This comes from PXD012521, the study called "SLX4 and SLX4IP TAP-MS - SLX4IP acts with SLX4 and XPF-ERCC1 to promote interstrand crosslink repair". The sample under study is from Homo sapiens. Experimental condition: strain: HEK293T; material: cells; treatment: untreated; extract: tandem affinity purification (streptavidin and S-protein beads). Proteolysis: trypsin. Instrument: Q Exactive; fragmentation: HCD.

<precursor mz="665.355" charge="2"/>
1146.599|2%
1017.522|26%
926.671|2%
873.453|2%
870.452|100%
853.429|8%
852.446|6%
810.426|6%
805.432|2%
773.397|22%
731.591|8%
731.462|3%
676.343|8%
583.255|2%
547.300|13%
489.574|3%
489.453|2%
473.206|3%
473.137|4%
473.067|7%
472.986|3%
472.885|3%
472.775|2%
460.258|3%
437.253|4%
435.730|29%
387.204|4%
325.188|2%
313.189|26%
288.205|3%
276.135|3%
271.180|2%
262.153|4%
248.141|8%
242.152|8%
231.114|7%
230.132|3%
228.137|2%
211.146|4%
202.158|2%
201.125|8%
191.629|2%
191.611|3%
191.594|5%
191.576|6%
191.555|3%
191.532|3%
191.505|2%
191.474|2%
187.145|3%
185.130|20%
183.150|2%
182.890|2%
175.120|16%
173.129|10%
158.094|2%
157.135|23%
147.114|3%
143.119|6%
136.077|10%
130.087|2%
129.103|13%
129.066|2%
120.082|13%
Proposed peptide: ALQFPPEGW(ox)LR - favoured, 75%
Observed mass: 1328.695 Da
Peak annotations: 120.082 (imm F) | 157.135 (a2) | 158.094 (y1-NH3) | 175.120 (y1) | 185.130 (b2) | 242.152 (internal LQ) | 248.141 (internal QF-CO) | 271.180 (y2-NH3) | 276.135 (internal QF) | 288.205 (y2) | 313.189 (b3) | 387.204 (y6++) | 435.730 (y7++) | 460.258 (b4) | 547.300 (y4) | 583.255 (internal PPEGW(ox)) | 676.343 (y5) | 773.397 (y6) | 852.446 (y7-H2O) | 853.429 (y7-NH3) | 870.452 (y7) | 1017.522 (y8)